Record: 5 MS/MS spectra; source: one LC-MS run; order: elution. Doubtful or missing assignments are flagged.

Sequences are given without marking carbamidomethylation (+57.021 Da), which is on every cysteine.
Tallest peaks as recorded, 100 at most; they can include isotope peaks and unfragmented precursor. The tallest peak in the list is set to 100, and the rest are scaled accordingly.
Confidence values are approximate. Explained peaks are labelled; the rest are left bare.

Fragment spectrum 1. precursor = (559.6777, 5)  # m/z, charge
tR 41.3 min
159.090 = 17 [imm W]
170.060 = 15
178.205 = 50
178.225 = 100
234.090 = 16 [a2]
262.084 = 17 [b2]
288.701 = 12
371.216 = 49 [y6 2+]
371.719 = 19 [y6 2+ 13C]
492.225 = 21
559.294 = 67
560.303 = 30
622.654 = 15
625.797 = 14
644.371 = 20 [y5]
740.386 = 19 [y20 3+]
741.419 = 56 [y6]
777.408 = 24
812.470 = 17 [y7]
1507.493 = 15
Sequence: CTWQLGRPASESPHHHTAPAK(+114.04)SPK
Conf.: tentative, 55%
Could also be: none of these [tentative, 45%]
Observed mass: 2793.352 Da

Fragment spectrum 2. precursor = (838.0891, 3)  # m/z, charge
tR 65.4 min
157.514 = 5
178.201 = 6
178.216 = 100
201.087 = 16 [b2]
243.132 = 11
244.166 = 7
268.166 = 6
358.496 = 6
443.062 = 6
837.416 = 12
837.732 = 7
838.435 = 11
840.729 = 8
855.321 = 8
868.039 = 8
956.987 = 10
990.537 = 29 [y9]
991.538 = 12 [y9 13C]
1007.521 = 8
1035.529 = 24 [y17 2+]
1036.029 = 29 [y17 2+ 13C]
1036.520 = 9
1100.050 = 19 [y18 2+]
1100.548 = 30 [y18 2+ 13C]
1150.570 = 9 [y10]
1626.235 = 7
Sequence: EAIEGTYIDK(+114.04)KCPFTGNVSIR
Conf.: tentative, 50%
Could also be: EAIEGTYIDKK(+114.04)CPFTGNVSIR [speculative, 35%]
Protein match: Small ribosomal subunit protein uS17 (RPS11, P62280) | Species: Homo sapiens | Observed mass: 2511.245 Da

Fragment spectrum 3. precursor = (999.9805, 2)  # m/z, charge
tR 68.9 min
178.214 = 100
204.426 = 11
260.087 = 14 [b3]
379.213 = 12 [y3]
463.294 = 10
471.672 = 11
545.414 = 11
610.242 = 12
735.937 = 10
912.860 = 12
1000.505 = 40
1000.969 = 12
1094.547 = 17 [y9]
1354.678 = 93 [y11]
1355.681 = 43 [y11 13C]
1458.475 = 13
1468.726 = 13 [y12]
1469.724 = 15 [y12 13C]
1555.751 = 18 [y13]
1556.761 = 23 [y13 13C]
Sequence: DGSLASNPYSGDLTK(+114.04)FGR
Conf.: good, 90%
Mods: a diglycine remnant of ubiquitin on K15 | Protein match: Ubiquitin-associated protein 2-like (UBAP2L, Q14157) | Species: Homo sapiens | Observed mass: 1997.946 Da

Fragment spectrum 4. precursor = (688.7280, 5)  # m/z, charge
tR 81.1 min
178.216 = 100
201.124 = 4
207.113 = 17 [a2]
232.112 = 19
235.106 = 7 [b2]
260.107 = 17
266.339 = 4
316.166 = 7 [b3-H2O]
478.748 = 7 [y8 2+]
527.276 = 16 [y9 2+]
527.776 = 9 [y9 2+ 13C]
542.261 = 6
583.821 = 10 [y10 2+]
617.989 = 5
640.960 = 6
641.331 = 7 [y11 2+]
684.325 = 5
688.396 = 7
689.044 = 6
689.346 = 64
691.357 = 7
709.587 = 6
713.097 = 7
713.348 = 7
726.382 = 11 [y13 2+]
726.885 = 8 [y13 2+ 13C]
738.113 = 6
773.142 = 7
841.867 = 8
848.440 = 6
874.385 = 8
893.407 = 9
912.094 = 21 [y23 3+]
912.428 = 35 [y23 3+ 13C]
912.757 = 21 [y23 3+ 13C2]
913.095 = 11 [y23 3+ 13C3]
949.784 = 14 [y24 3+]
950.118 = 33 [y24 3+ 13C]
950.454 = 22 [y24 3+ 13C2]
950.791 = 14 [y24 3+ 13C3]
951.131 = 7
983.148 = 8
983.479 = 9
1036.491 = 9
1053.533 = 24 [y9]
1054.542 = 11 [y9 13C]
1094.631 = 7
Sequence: FSVCVLGDQQHCDEAK(+114.04)AVDIPHMDIEALK
Conf.: good, 90%
Mods: a diglycine remnant of ubiquitin on K16 | Protein match: Large ribosomal subunit protein uL1 (RPL10A, P62906) | Species: Homo sapiens | Observed mass: 3438.604 Da

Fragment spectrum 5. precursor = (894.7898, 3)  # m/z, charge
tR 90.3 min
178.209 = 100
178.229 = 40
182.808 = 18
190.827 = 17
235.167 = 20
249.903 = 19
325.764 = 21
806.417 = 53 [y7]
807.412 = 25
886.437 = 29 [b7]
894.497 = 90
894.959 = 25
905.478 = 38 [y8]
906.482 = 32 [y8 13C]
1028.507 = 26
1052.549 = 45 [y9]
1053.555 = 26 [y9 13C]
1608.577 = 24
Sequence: QK(+114.04)VEGTEPTTAFNLFVGNLNFNK
Conf.: tentative, 60%
Could also be: none of these [tentative, 40%]
Observed mass: 2681.348 Da

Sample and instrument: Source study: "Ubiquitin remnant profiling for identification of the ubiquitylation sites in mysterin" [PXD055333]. Sample organism: Homo sapiens. The sample: strain: HEK293T; material: cells; genotype: mysterin wild type overexpression; extract: K-ε-GG ubiquitin remnant peptide enrichment. The protease used was trypsin. How were the spectra acquired? On Orbitrap Fusion Lumos, using HCD.